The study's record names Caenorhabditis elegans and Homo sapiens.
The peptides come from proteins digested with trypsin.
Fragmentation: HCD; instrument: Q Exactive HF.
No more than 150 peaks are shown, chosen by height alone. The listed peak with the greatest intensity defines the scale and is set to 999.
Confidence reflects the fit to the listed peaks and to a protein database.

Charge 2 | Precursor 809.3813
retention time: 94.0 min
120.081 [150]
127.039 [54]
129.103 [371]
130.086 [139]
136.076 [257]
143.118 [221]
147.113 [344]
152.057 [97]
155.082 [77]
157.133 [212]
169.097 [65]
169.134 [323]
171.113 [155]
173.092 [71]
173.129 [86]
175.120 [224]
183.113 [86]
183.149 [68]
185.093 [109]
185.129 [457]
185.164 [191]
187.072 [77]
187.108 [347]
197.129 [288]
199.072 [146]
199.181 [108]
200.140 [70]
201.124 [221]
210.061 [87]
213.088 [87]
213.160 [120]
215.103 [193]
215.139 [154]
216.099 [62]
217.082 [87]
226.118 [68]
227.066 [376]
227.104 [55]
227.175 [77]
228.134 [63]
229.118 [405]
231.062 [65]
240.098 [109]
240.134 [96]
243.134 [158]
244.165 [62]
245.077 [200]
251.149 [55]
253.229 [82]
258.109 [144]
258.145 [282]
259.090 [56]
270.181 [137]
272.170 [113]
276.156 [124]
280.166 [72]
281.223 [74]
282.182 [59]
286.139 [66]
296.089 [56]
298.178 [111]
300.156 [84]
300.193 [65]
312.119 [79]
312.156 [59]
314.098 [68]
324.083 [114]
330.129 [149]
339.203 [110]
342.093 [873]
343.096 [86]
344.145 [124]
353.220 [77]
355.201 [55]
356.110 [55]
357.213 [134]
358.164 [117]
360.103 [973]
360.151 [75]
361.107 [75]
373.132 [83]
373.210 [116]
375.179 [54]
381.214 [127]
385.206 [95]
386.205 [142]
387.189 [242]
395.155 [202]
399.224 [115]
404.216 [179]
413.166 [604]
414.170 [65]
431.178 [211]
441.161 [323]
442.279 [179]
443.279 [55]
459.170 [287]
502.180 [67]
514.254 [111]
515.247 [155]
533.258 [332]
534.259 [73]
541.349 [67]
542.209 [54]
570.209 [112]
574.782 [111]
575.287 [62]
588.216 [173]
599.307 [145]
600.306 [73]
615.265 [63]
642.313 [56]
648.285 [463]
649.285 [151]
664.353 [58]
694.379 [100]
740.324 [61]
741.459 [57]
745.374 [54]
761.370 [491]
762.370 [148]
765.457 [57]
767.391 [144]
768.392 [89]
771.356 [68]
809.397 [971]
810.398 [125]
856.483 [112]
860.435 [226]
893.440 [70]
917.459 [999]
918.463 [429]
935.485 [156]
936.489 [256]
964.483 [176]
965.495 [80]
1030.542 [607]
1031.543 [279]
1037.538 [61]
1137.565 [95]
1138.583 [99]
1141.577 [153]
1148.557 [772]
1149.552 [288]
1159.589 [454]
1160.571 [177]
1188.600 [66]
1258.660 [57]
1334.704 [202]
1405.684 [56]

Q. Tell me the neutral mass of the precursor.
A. In daltons, 1616.748, from (m/z − 1.00728) × 2.

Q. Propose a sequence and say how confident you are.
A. EDDVELGVIDEQEK
Estimated confidence: 0.99
Not ruled out: none close

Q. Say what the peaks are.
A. {"147.113": "y1", "276.156": "y2", "404.216": "y3", "533.258": "y4", "648.285": "y5", "761.370": "y6", "860.435": "y7", "917.459": "y8", "1030.542": "y9", "1159.589": "y10", "1258.660": "y11", "245.077": "b2", "360.103": "b3", "459.170": "b4", "588.216": "b5", "129.103": "y1-H2O", "130.086": "y1-NH3", "258.145": "y2-H2O", "386.205": "y3-H2O", "387.189": "y3-NH3", "515.247": "y4-H2O", "1141.577": "y10-H2O", "227.066": "b2-H2O", "342.093": "b3-H2O", "441.161": "b4-H2O", "570.209": "b5-H2O", "217.082": "a2", "431.178": "a4", "143.118": "internal LG-CO", "171.113": "internal LG", "185.164": "internal VI-CO", "187.108": "internal DV-CO", "201.124": "internal VE-CO", "213.160": "internal VI", "215.103": "internal DV", "215.139": "internal EL-CO", "229.118": "internal VE", "231.062": "internal DD", "240.098": "internal EQ-H2O", "243.134": "internal EL", "258.109": "internal EQ", "270.181": "internal LGV", "300.156": "internal ELG", "330.129": "internal DDV", "344.145": "internal DVE", "358.164": "internal IDE", "385.206": "internal GVID", "399.224": "internal VELG", "502.180": "internal DEQE", "343.096": "b3-H2O 13C", "361.107": "b3 13C", "534.259": "y4 13C", "649.285": "y5 13C", "762.370": "y6 13C", "918.463": "y8 13C", "1031.543": "y9 13C"}